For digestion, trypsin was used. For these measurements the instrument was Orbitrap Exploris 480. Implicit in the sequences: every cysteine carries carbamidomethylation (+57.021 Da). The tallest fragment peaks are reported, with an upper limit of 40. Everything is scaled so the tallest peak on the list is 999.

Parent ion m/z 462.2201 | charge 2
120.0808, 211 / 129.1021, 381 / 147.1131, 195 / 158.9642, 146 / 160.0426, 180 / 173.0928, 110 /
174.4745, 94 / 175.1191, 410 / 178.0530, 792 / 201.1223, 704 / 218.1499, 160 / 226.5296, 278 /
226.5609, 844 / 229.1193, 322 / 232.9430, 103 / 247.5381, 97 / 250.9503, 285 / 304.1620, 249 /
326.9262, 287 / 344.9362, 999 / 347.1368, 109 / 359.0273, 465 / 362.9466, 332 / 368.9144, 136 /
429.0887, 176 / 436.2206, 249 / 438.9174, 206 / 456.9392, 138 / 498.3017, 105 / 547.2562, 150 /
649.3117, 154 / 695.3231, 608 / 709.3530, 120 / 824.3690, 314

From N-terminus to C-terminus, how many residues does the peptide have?
8 residues long.

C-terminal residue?
K = lysine.

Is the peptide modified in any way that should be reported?
No, there is none to report.

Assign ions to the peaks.
147.1131 = y1 +K; 218.1499 = y2 +A; 436.2206 = y4 +SM; 695.3231 = y6 +MQ; 824.3690 = y7 +E; 229.1193 = b2 +VE; 129.1021 = y1-H2O; 547.2562 = y5-NH3; 201.1223 = a2; 347.1368 = internal-MQS

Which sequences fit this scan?
VEMQSMAK (high, 99%)

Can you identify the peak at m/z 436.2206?
Peak m/z 436.2206 -> y4: the last 4 residues (SMAK), charge 1+.

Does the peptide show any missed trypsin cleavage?
No, none.